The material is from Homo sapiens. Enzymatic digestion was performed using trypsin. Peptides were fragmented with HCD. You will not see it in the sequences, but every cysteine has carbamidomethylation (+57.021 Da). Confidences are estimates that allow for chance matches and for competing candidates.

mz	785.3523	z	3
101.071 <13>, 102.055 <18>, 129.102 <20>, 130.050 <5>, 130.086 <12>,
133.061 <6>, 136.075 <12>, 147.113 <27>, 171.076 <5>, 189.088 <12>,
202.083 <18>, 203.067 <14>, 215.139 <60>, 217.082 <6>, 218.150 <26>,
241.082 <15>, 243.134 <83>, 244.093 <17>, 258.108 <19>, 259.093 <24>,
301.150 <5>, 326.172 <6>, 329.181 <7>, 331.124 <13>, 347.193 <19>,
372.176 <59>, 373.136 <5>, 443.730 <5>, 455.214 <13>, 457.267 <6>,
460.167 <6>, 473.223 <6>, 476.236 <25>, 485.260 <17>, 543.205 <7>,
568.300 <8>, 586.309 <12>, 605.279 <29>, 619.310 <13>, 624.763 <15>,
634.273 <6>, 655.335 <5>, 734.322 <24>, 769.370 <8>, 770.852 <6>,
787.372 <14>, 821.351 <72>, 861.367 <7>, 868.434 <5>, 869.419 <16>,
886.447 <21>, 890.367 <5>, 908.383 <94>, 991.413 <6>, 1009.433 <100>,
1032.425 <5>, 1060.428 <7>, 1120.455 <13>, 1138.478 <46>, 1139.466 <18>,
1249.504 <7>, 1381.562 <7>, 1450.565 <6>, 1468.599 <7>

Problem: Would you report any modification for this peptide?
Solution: No, none.

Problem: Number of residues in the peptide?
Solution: Length: 21 residues.

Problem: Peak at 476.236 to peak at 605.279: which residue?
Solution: Difference 129.043, in line with glutamate (E) (residue mass 129.043).

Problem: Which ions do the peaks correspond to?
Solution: 101.071 = Imm-Q, 102.055 = Imm-E, 129.102 = y1-18, 130.086 = y1-17, 147.113 = y1, 171.076 = internal TS-18, 189.088 = internal TS, 202.083 = internal SN, 203.067 = internal SD, 215.139 = a2, 217.082 = internal SE, 218.150 = y2, 241.082 = internal EE-18, 243.134 = b2, 244.093 = internal DQ, 258.108 = internal QE, 259.093 = internal EE, 301.150 = internal SNV, 329.181 = y3-18, 331.124 = internal SDQ, 347.193 = y3, 372.176 = b3, 373.136 = internal DQE, 457.267 = a4, 460.167 = internal SDQE, 473.223 = internal EELT, 476.236 = y4, 485.260 = b4, 568.300 = b5-18, 586.309 = b5, 605.279 = y5, 624.763 = y11-18(2+), 655.335 = b6-18, 734.322 = y6, 769.370 = b7-18, 821.351 = y7, 868.434 = b8-18, 869.419 = b8-17, 886.447 = b8, 890.367 = y8-18, 908.383 = y8, 991.413 = y9-18, 1009.433 = y9, 1120.455 = y10-18, 1138.478 = y10, 1249.504 = y11-17, 1381.562 = y12, 1450.565 = y13-18, 1468.599 = y13

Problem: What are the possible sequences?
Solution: LEELTSNVSDQETSSEEEEAK
Certainty: very high, 99%
Other possibilities: -

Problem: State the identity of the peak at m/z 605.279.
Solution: m/z 605.279 is due to y5, that is, the last 5 residues (EEEAK), charge 1+.

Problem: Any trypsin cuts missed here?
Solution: None were missed.

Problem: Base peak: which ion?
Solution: The peak at m/z 1009.433 is the ion y9, which here means the last 9 residues (TSSEEEEAK), charge 1+.